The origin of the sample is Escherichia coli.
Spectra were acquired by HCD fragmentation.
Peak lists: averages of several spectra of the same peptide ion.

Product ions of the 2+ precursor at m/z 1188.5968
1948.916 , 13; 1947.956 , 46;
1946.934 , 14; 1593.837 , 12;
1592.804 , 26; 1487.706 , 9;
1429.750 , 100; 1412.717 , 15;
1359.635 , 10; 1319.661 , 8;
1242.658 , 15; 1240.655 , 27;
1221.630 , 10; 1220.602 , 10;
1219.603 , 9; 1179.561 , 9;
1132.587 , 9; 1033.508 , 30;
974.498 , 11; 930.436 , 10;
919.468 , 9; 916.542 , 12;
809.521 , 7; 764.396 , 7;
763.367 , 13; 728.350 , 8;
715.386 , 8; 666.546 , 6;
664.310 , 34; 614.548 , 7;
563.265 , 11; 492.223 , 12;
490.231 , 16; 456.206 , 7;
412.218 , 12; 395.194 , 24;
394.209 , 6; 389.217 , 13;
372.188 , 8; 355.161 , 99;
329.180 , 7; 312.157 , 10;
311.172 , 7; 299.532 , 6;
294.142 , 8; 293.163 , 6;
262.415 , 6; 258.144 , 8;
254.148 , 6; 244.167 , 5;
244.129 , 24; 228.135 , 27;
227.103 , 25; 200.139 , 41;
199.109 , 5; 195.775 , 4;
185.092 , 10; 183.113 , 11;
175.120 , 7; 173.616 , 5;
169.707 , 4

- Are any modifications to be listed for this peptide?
  No modifications to list.

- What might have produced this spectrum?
  QVTTPEQYPLSVNGVVTACNQK [99%]

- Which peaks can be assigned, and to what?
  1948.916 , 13 ?; 1947.956 , 46 ?;
1946.934 , 14 y18; 1593.837 , 12 ?;
1592.804 , 26 y15; 1487.706 , 9 ?;
1429.750 , 100 y14; 1412.717 , 15 y14-NH3;
1359.635 , 10 ?; 1319.661 , 8 ?;
1242.658 , 15 ?; 1240.655 , 27 ?;
1221.630 , 10 ?; 1220.602 , 10 y12 M+1;
1219.603 , 9 y12; 1179.561 , 9 prec-H2O 2+;
1132.587 , 9 y11; 1033.508 , 30 y10;
974.498 , 11 ?; 930.436 , 10 b8-NH3;
919.468 , 9 y9; 916.542 , 12 ?;
809.521 , 7 ?; 764.396 , 7 ?;
763.367 , 13 y7; 728.350 , 8 ?;
715.386 , 8 y14 2+; 666.546 , 6 ?;
664.310 , 34 y6; 614.548 , 7 ?;
563.265 , 11 y5; 492.223 , 12 y4;
490.231 , 16 ?; 456.206 , 7 TPEQ internal;
412.218 , 12 b4-H2O; 395.194 , 24 ?;
394.209 , 6 ?; 389.217 , 13 y3;
372.188 , 8 y3-NH3; 355.161 , 99 PEQ internal;
329.180 , 7 b3; 312.157 , 10 b3-NH3;
311.172 , 7 b3-H2O; 299.532 , 6 ?;
294.142 , 8 ?; 293.163 , 6 ?;
262.415 , 6 ?; 258.144 , 8 y2-NH3;
254.148 , 6 ?; 244.167 , 5 ?;
244.129 , 24 ?; 228.135 , 27 b2;
227.103 , 25 PE internal; 200.139 , 41 a2;
199.109 , 5 TP internal; 195.775 , 4 ?;
185.092 , 10 ?; 183.113 , 11 ?;
175.120 , 7 ?; 173.616 , 5 ?;
169.707 , 4 ?

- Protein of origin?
  UPF0502 protein YceH (yceH, P29217), residues 20 to 41.

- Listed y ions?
  y3, y4, y5, y6, y7, y9, y10, y11, y12, y14, y15 and y18.

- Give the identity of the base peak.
  The identity of the m/z 1429.750 peak is y14: the last 14 residues (PLSVNGVVTACNQK), charge 1+.

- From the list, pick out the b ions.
  b2 and b3.